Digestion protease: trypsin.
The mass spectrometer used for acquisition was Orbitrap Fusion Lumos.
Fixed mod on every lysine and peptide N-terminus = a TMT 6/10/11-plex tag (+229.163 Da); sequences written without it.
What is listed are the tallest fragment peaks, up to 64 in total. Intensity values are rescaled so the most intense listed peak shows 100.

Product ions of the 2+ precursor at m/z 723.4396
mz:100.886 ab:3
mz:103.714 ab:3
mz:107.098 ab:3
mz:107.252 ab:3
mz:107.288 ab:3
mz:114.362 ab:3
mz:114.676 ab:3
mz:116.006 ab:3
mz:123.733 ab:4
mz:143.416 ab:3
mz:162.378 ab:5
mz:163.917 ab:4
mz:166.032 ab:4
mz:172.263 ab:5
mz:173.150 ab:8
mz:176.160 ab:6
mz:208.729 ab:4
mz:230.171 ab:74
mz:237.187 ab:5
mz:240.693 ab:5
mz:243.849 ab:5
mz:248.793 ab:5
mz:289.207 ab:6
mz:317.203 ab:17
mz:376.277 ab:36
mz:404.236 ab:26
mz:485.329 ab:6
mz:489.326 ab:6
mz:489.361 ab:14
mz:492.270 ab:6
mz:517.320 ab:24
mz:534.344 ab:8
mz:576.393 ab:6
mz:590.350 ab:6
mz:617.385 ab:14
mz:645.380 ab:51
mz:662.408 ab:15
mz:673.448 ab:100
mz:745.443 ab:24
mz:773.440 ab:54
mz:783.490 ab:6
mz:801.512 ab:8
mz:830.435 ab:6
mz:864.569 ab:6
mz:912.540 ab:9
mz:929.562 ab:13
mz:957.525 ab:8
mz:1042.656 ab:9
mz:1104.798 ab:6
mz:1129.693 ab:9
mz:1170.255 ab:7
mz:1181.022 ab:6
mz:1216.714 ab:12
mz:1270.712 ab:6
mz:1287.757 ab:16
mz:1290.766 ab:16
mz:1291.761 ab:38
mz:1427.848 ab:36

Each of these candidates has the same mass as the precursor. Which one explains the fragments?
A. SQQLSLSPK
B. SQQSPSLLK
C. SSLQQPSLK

Final answer: C, SSLQQPSLK.

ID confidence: 0.99
Peak annotations:
  673.448 y4
  230.171 tag ion
  773.440 b5
  645.380 b4
  376.277 y1
  404.236 b2
  517.320 b3
  745.443 a5
  317.203 b1
  617.385 a4
  489.361 y2
  929.562 y6
  1042.656 y7
  912.540 y6-NH3
  1129.693 y8
  801.512 y5
  957.525 b7
  489.326 a3
  783.490 y5-H2O
  576.393 y3
  289.207 a1